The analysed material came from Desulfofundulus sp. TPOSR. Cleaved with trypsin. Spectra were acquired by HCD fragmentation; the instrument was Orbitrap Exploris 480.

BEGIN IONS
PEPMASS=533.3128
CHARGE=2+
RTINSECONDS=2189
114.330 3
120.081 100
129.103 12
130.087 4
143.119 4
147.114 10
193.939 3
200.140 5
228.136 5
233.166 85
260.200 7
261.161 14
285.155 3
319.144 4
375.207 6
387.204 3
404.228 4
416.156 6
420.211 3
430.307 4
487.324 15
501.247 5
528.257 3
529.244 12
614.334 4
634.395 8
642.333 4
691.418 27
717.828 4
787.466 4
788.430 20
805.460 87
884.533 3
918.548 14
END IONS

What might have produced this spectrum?
FLNGFGGLIK
Certainty: secure

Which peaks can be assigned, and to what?
mz,ion
120.081,immonium F
129.103,y1-H2O
130.087,y1-NH3
147.114,y1
200.140,LN-CO internal
228.136,LN internal
233.166,a2
260.200,y2
261.161,b2
285.155,LNG internal
319.144,NGF internal
375.207,b3
430.307,y4
487.324,y5
634.395,y6
691.418,y7
788.430,y8-NH3
805.460,y8
918.548,y9

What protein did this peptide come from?
ATP-dependent 6-phosphofructokinase (pfkA, A0A6N7IQV0, Desulfofundulus thermobenzoicus), residues 49 to 58; it is shared, with other genes numbering 1.

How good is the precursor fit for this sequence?
The calculated m/z is 533.3082, so the error is +8.6 ppm.